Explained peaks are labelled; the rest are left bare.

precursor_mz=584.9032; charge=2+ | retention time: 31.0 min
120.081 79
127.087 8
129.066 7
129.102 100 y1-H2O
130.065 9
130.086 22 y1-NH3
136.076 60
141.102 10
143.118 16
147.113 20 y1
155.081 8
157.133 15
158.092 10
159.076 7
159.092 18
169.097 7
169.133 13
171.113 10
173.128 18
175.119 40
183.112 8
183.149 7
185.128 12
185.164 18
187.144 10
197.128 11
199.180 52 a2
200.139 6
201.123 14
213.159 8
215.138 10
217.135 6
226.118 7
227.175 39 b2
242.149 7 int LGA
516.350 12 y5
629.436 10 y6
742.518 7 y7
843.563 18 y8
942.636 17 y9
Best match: ILVTLLGALKK [low] / IIVTLLGALKK [low]

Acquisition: Sample details: organism: polyphosphate accumulating organism enrichment (Ca. Accumulibacter, Dechloromonas); material: extracellular polymeric substances of enrichment biomass; treatment: 13C-acetate labelling; medium: mineral medium with acetate and yeast extract; setting: anaerobic-aerobic sequencing batch reactor, end of aerobic phase; extract: alkaline EPS extraction (0.1 M NaOH, 80 °C). The peptides result from digestion with trypsin. How were the spectra acquired? On Q Exactive, using HCD.